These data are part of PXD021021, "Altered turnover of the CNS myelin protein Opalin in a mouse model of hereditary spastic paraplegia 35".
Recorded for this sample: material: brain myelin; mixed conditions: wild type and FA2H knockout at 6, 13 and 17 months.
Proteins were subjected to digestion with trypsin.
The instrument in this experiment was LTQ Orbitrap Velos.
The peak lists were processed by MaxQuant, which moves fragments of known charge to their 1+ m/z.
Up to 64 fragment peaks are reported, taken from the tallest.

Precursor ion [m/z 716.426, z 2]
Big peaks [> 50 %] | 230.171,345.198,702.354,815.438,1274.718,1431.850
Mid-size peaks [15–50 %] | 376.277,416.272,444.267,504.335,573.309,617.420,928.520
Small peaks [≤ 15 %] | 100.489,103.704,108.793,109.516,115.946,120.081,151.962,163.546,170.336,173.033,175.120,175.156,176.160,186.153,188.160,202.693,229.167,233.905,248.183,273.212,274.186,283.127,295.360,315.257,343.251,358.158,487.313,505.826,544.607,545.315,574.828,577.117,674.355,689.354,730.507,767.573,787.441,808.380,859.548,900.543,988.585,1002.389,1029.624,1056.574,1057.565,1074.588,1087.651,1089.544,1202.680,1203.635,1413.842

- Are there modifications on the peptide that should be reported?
  Yes, it has a TMT 6/10/11-plex tag on the N-terminus and a TMT 6/10/11-plex tag on K8.

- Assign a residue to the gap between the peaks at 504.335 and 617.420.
  The step is 113.085; leucine or isoleucine (L/I) has residue mass 113.084 and matches it.

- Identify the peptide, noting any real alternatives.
  [TMT6plex]-DVEELIQK[TMT6plex]
How sure: almost certain
Close rivals: none

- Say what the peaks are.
  - cleaved tag, 230.171
- b1, 345.198
- y1, 376.277
- a2, 416.272
- b2, 444.267
- y2-NH3, 487.313
- y2, 504.335
- a3, 545.315
- b3, 573.309
- y3, 617.420
- a4, 674.355
- b4, 702.354
- y4, 730.507
- a5, 787.441
- b5, 815.438
- y5, 859.548
- b6, 928.520
- y6, 988.585
- b7, 1056.574
- y7, 1087.651
- precursor, 1431.850